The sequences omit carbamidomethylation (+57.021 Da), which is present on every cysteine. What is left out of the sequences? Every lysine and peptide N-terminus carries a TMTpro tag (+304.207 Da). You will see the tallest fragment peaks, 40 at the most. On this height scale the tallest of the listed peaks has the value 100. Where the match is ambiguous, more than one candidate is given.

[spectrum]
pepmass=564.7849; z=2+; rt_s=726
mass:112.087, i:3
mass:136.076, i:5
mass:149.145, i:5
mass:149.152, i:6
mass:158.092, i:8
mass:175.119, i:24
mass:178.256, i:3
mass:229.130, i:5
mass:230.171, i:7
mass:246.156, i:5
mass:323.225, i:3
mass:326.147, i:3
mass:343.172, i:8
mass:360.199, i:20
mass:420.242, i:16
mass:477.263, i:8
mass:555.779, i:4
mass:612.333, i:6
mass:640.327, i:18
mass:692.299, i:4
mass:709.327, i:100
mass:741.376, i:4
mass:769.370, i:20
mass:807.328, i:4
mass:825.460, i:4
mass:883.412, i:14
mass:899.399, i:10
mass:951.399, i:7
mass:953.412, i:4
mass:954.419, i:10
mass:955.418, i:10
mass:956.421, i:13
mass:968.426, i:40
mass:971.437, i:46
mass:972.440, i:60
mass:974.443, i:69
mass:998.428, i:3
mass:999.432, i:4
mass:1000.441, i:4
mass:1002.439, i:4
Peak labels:
175.119  y1
246.156  y2
360.199  y3
709.327  y6
420.242  b1
477.263  b2
640.327  b3
769.370  b4
883.412  b5
158.092  y1-NH3
229.130  y2-NH3
343.172  y3-NH3
692.299  y6-NH3
612.333  a3
741.376  a4
555.779  precursor-H2O^2
112.087  R-NH3 immonium
136.076  Y immonium
Possible identities:
  DGYENAR: 99%
Modifications: only the fixed ones; Mass error: +1.8 ppm; Matched intensity: 46%; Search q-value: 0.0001; Source protein: [Pyruvate dehydrogenase (acetyl-transferring)] kinase isozyme 1, mitochondrial (Pdk1, Q8BFP9); Taxon: Mus musculus; Residues whose order the peaks leave open: none

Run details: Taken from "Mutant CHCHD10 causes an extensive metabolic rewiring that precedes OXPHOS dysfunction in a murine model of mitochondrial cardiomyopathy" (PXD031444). The sample originates from Mus musculus. Sample conditions: material: heart. Digestion enzyme: trypsin. Mass spectrometer Orbitrap Fusion Lumos, fragmentation HCD.